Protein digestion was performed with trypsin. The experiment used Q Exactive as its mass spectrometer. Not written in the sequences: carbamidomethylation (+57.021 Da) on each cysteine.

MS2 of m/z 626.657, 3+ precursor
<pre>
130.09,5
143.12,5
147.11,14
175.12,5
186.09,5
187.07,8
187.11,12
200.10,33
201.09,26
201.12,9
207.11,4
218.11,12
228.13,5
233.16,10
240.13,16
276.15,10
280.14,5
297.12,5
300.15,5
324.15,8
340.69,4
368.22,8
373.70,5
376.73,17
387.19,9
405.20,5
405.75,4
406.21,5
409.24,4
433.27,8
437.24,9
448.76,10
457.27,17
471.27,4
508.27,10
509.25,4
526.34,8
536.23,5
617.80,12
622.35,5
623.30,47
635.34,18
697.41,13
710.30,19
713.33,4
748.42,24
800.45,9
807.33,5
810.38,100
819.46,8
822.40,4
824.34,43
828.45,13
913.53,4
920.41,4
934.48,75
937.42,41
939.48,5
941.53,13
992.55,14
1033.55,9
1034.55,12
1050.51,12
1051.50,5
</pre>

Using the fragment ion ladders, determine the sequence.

With a charge of 3+, the precursor at m/z 626.657 amounts to 1876.949 Da as a neutral molecule.

y-ion series, C-terminus onward, starting at 19.018 (water plus a proton):
y1 147.11: +128.09 = K
y2 276.15: +129.04 = E
y3 405.20: +129.05 = E
y4 536.23: +131.03 = M
y6 710.30: +174.07 = a gap consistent with S + S
y7 824.34: +114.04 = N
y8 937.42: +113.08 = L/I
y9 1050.51: +113.09 = L/I
MH+ exceeds the last y ion by 827.45, corresponding to a gap that this step does not resolve

Beginning at a proton (1.007), read the b ions from the N-terminus:
b(n) 526.34: +525.33 = a gap that this step does not resolve
b(n) 697.41: +171.07 = a gap (could be G + N, in either order)
b(n) 828.45: +131.04 = M
b(n) 941.53: +113.08 = L/I

What the steps support is {525.33}{171.07}MLLN{174.07}MEEK; they leave the rest open. Leu and Ile weigh the same, so both are written L.

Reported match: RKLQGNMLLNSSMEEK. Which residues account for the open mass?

RKLQ accounts for the 525.33 gap (calc. 525.339).
GN accounts for the 171.07 gap (calc. 171.064).
SS accounts for the 174.07 gap (calc. 174.064).
Calculated mass 1876.950 Da; observed 1876.949 Da.

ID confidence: 99%
Fragment matches: y1-NH3 130.09, y1 147.11, y2 276.15, b6-NH3++ 340.69, y3-H2O 387.19, y3 405.20, b7-NH3++ 406.21, b8++ 471.27, b4 526.34, y4 536.23, b6 697.41, y6 710.30, a7 800.45, y7 824.34, b7 828.45, y8-NH3 920.41, y8 937.42, p++ 939.48, b8 941.53, y9 1050.51